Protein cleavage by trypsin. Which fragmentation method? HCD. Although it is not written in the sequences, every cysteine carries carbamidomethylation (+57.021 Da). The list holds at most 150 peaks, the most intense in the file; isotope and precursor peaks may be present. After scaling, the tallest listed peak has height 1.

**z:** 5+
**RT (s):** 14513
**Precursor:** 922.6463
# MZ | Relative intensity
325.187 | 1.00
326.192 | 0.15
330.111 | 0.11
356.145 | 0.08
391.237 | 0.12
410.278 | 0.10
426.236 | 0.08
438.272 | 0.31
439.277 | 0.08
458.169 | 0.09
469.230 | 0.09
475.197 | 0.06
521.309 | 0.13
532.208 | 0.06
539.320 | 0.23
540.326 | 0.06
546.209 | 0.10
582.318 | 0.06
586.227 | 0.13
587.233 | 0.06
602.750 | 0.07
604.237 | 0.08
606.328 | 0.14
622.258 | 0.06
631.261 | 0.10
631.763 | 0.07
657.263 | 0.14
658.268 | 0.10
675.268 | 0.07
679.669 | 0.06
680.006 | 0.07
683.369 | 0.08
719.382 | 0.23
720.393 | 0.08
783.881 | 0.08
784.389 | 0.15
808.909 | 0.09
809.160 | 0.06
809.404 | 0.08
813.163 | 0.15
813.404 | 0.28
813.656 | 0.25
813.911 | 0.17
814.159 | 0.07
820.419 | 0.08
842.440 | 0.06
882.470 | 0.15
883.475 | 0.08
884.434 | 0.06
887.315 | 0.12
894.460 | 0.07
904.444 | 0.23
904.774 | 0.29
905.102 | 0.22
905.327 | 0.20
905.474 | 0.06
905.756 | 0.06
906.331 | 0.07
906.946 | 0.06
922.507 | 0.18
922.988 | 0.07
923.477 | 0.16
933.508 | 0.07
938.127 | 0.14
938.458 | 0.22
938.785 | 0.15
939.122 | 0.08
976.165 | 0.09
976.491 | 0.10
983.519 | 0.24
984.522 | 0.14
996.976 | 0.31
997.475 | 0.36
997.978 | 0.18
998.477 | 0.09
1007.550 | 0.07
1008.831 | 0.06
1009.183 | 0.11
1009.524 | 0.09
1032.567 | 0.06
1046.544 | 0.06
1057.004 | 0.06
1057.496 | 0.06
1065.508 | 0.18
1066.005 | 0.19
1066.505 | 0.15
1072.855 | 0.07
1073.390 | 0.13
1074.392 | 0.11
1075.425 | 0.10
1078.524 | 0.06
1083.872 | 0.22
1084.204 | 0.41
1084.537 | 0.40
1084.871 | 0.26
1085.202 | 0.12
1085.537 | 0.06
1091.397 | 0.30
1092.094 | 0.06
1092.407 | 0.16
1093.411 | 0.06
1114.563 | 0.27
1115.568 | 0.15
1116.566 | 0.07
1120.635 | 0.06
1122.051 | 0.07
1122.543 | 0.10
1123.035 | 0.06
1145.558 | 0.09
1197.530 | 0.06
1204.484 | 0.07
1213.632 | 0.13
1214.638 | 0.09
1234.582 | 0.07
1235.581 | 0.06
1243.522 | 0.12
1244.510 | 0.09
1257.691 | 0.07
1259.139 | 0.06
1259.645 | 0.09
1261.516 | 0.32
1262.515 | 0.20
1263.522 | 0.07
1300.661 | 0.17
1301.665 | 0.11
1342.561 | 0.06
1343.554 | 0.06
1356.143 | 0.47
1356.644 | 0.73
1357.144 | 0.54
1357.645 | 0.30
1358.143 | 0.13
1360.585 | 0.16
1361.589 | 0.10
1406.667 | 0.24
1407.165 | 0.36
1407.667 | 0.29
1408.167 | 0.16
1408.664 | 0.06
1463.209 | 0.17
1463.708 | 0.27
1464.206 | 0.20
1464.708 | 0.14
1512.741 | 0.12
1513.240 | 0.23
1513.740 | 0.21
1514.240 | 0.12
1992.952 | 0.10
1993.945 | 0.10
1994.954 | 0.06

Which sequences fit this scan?
EAM[Oxidation]QQADDWLGVPQVITPEEIIHPDVDEHSVMTYLSQFPK - 99%

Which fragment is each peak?
391.237 y3 | 606.328 y5 | 882.470 y7 | 983.519 y8 | 1114.563 y9 | 1213.632 y10 | 1300.661 y11 | 783.881 y13++ | 1992.952 y17 | 996.976 y17++ | 1065.508 y18++ | 1122.051 y19++ | 1356.143 y23++ | 904.444 y23+++ | 1406.667 y24++ | 938.127 y24+++ | 1463.209 y25++ | 1512.741 y26++ | 1008.831 y26+++ | 1083.872 y28+++ | 604.237 b5 | 675.268 b6 | 905.327 b8 | 1091.397 b9 | 1204.484 b10 | 1261.516 b11 | 1360.585 b12 | 1057.004 y18-NH3++ | 1234.582 y21-NH3++ | 330.111 b3-H2O | 458.169 b4-H2O | 586.227 b5-H2O | 657.263 b6-H2O | 887.315 b8-H2O | 1073.390 b9-H2O | 1243.522 b11-H2O | 1244.510 b11-NH3 | 1342.561 b12-H2O | 1343.554 b12-NH3 | 325.187 VPQ internal | 356.145 PEE internal | 438.272 PQVI internal | 469.230 PEEI internal | 475.197 AM[Oxidation]QQ internal | 539.320 PQVIT internal | 326.192 VPQ internal isotope | 439.277 PQVI internal isotope | 540.326 PQVIT internal isotope | 587.233 b5-H2O isotope | 658.268 b6-H2O isotope | 784.389 y13++ isotope | 883.475 y7 isotope | 904.774 y23+++ isotope | 905.102 y23+++ 2nd isotope | 906.331 b8 isotope | 938.458 y24+++ isotope | 938.785 y24+++ 2nd isotope | 939.122 y24+++ 3rd isotope | 984.522 y8 isotope | 997.475 y17++ isotope | 997.978 y17++ 2nd isotope | 998.477 y17++ 3rd isotope | 1057.496 y18-NH3++ isotope | 1066.005 y18++ isotope | 1066.505 y18++ 2nd isotope | 1074.392 b9-H2O isotope | 1084.204 y28+++ isotope | 1084.537 y28+++ 2nd isotope | 1084.871 y28+++ 3rd isotope | 1092.407 b9 isotope | 1093.411 b9 2nd isotope | 1115.568 y9 isotope | 1116.566 y9 2nd isotope | 1122.543 y19++ isotope | 1214.638 y10 isotope | 1262.515 b11 isotope | 1263.522 b11 2nd isotope | 1301.665 y11 isotope | 1356.644 y23++ isotope | 1357.144 y23++ 2nd isotope | 1357.645 y23++ 3rd isotope | 1361.589 b12 isotope | 1407.165 y24++ isotope | 1407.667 y24++ 2nd isotope | 1408.167 y24++ 3rd isotope | 1463.708 y25++ isotope | 1464.206 y25++ 2nd isotope | 1464.708 y25++ 3rd isotope | 1513.240 y26++ isotope | 1513.740 y26++ 2nd isotope | 1514.240 y26++ 3rd isotope | 1993.945 y17 isotope | 1994.954 y17 2nd isotope

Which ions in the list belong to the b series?
b5, b6, b8, b9, b10, b11 and b12.